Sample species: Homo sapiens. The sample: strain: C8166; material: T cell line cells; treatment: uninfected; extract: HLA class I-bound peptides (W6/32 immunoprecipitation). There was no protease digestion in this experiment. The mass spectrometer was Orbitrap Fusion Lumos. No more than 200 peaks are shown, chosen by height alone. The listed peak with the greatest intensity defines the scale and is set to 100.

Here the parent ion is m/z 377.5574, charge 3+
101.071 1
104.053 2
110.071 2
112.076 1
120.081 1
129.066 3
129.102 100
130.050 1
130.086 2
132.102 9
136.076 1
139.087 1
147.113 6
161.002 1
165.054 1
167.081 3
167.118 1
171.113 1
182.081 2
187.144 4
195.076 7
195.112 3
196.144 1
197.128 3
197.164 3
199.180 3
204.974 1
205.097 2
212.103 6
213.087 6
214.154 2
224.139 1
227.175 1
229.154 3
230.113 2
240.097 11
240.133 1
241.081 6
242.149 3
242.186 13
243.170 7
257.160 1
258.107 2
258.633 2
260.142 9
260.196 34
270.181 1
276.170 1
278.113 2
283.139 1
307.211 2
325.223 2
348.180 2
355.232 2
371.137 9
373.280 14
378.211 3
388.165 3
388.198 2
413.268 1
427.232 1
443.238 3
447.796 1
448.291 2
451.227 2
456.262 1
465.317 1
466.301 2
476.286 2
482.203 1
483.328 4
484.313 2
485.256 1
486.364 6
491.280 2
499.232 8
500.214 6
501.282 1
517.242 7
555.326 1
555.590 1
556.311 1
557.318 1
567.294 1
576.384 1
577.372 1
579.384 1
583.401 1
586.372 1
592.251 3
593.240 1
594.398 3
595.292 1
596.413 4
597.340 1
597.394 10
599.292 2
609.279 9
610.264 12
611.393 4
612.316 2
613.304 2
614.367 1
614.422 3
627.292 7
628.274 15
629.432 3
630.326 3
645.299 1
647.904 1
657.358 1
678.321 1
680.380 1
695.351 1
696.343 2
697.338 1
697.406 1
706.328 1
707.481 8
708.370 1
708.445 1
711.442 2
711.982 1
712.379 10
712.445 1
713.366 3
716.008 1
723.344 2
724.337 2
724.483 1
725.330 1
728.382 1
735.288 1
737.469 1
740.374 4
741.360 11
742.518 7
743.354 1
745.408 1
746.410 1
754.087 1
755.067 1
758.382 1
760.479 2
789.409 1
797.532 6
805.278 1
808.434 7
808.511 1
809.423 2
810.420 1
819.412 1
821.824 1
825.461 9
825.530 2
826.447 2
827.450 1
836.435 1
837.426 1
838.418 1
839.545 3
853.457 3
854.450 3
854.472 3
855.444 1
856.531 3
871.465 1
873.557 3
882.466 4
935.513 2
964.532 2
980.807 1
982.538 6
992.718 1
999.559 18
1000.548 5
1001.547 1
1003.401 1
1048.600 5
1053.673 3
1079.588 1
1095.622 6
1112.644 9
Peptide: QEMKQIIKI
Match probability: 99%
Elemental formula: C50H91N13O14S
Calculated mass: 1129.6529 Da
Mass error: -2.2 ppm
Bond coverage: 7 of 8
Protein match: RuvB-like 1 (RUVBL1, Q9Y265)
Protein positions: 369-377
Protein's organism: Homo sapiens
Peaks accounted for: a1 101.071, imm(M) 104.053, y1 132.102, y3²⁺ 187.144, a2 230.113, b2-H2O 240.097, b2-NH3 241.081, y2-H2O 242.186, y2-NH3 243.170, b2 258.107, y2 260.196, int QII 355.232, b3-H2O 371.137, y3 373.280, int MKQ 388.198, b7-H2O²⁺ 427.232, int KQII 483.328, y4 486.364, b8-H2O²⁺ 491.280, b4-H2O 499.232, b4-NH3 500.214, int MKQI 501.282, b4 517.242, y5-NH3 597.394, y5 614.422, b5-H2O 627.292, b5-NH3 628.274, b5 645.299, b6-H2O 740.374, b6-NH3 741.360, y6 742.518, b6 758.382, b7-H2O 853.457, y7-NH3 856.531, b7 871.465, y7 873.557, b8-NH3 982.538, b8 999.559